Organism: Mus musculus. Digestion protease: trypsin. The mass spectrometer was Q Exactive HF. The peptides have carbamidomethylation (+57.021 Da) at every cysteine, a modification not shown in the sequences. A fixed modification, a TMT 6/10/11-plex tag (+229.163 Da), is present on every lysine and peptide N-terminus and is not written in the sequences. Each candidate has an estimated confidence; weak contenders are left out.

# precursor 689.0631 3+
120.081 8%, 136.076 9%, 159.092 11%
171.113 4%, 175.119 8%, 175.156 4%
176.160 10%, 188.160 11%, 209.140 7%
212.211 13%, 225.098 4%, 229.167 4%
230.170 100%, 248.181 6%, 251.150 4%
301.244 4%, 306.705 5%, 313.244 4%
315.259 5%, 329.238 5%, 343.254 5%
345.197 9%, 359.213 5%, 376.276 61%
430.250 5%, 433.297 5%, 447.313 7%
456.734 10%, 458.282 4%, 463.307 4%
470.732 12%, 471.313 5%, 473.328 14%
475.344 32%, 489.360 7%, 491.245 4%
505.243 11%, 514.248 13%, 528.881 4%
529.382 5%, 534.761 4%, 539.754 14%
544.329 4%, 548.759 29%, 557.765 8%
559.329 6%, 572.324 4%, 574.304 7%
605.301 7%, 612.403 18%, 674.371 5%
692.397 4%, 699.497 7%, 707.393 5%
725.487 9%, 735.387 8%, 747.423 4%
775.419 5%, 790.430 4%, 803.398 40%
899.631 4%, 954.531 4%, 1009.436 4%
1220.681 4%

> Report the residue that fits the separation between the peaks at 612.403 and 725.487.
The interval measures 113.084 and matches leucine or isoleucine (L/I), residue mass 113.084.

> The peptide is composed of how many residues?
A total of 14 residues.

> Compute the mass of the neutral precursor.
Applying (m/z − 1.00728) × 3 yields 2064.167 Da.

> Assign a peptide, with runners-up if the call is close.
1) DLTEDHSSLLLHVK (prob. 99%)

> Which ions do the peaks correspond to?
{"225.098": "int HS", "230.170": "cleaved tag", "251.150": "int LH", "306.705": "y3^2+", "345.197": "b1", "376.276": "y1", "458.282": "b2", "470.732": "b6^2+", "475.344": "y2", "505.243": "b7-H2O^2+", "514.248": "b7^2+", "548.759": "b8-H2O^2+", "557.765": "b8^2+", "559.329": "b3", "605.301": "b9-H2O^2+", "612.403": "y3", "725.487": "y4", "803.398": "b5"}

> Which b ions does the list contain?
b1, b2, b3, b5, b6, b7 and b8.